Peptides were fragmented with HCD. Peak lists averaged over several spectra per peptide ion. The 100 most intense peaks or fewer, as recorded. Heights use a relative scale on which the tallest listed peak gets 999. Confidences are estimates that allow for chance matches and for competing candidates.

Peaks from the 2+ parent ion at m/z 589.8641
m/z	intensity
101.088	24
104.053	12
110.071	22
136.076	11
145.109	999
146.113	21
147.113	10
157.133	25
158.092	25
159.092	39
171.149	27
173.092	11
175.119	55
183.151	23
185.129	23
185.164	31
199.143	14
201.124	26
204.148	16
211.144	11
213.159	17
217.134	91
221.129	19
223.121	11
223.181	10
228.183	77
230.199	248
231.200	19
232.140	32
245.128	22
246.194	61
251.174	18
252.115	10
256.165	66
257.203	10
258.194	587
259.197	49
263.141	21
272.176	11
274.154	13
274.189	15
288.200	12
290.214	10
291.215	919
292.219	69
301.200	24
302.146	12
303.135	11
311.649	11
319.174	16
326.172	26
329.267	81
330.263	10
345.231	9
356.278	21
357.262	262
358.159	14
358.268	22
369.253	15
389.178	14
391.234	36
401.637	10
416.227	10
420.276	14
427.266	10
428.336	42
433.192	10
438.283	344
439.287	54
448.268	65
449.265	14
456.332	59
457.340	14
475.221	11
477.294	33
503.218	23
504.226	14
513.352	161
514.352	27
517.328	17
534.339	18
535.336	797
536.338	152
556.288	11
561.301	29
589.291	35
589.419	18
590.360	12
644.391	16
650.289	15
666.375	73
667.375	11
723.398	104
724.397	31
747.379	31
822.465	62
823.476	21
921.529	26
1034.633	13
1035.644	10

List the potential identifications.
* [+144.1021]-LVVGMPFK[+144.1021] (confidence 0.99)

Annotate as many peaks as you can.
104.053	imm M
145.109	cleaved tag
146.113	cleaved tag M+1
171.149	VV-CO internal
199.143	VV internal
217.134	PF-CO internal
230.199	a1
231.200	a1 M+1
245.128	PF internal
256.165	VVG internal
258.194	b1
259.197	b1 M+1
274.189	y1-NH3
291.215	y1
292.219	y1 M+1
329.267	a2
357.262	b2
358.268	b2 M+1
420.276	y2-H2O
428.336	a3
433.192	GMPF internal
438.283	y2
439.287	y2 M+1
456.332	b3
457.340	b3 M+1
513.352	b4
514.352	b4 M+1
517.328	y3-H2O
535.336	y3
536.338	y3 M+1
644.391	b5
666.375	y4
667.375	y4 M+1
723.398	y5
724.397	y5 M+1
822.465	y6
823.476	y6 M+1
921.529	y7

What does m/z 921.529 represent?
At m/z 921.529: y7, corresponding to the last 7 residues (VVGMPFK), charge 1+.

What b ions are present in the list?
b1, b2, b3, b4 and b5.

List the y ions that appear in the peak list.
y1, y2, y3, y4, y5, y6 and y7.

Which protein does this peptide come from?
4-hydroxy-3-methylbut-2-en-1-yl diphosphate synthase (ferredoxin), chloroplastic (ISPG, F4K0E8), residues 437 to 444.